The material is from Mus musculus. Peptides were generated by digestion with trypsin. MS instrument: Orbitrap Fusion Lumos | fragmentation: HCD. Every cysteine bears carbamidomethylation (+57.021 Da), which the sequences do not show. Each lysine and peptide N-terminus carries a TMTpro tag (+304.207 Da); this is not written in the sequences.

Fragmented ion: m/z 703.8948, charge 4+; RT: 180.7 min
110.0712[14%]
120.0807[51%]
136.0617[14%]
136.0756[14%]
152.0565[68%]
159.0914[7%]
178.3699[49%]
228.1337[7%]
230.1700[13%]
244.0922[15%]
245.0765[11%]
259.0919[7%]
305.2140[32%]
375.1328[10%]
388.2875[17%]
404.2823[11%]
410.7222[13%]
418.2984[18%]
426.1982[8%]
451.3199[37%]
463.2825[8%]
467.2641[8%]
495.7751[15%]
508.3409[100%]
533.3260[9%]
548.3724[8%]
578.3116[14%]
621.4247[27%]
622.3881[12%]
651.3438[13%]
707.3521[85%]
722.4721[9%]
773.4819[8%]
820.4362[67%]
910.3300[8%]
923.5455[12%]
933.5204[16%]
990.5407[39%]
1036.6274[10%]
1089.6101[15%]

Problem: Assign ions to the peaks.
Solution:
228.13  internal QV
244.09  internal DQ
245.08  internal DE
305.21  cleaved tag
375.13  internal MDQ
451.32  y1+
463.28  b2+
508.34  y2+
578.31  b3+
621.42  y3+
707.35  b4+
722.47  y4+
820.44  b5+
923.55  y6+
933.52  b6+
990.54  b7+
1036.63  y7+
1089.61  b8+

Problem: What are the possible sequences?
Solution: GTDELLGVMDQVTIINSTLGK, probability 99%

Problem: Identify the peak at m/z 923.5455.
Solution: m/z: 923.5455 | Ion: y6+ | Description: the last 6 residues (NSTLGK), charge 1+

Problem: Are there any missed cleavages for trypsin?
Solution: Count: 0.